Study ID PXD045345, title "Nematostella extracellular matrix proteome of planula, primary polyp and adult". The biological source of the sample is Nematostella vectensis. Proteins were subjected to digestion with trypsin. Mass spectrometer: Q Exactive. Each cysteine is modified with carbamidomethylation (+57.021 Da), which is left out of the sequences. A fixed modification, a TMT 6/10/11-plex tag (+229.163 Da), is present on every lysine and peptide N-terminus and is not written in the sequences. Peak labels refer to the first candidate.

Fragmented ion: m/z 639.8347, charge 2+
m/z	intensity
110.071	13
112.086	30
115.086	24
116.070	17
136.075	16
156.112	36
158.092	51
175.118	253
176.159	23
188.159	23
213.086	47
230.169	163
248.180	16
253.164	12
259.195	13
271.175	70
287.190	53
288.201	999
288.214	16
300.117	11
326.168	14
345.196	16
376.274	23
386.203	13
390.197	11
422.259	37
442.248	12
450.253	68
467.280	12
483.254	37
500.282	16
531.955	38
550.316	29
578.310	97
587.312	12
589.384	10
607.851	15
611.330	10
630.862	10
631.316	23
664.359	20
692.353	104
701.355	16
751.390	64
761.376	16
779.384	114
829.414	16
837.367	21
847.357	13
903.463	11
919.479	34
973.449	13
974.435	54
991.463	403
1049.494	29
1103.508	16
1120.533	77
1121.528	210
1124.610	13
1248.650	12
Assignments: 175.118 is y1 +R, 288.201 is y2 +L, 500.282 is y4 +PD, 587.312 is y5 +S, 701.355 is y6 +N, 829.414 is y7 +Q, 287.190 is b1 +G, 450.253 is b2 +Y, 578.310 is b3 +Q, 692.353 is b4 +N, 779.384 is b5 +S, 991.463 is b7 +PD, 158.092 is y1-NH3, 271.175 is y2-NH3, 386.203 is y3-NH3, 483.254 is y4-NH3, 761.376 is b5-H2O, 973.449 is b7-H2O, 974.435 is b7-NH3, 259.195 is a1, 422.259 is a2, 550.316 is a3, 664.359 is a4, 751.390 is a5, 631.316 is precursor-NH3++, 213.086 is internal PD, 300.117 is internal SPD, 326.168 is internal PDL, 112.086 is imm. R-NH3, 136.075 is imm. Y, 230.169 is cleaved tag
Best candidate: GYQNSPDLR
Chance of being right: 0.99
PTMs: only the fixed ones
Elemental formula: C52[13C]4H88N15[15N]O18
Neutral mass: 1277.655 Da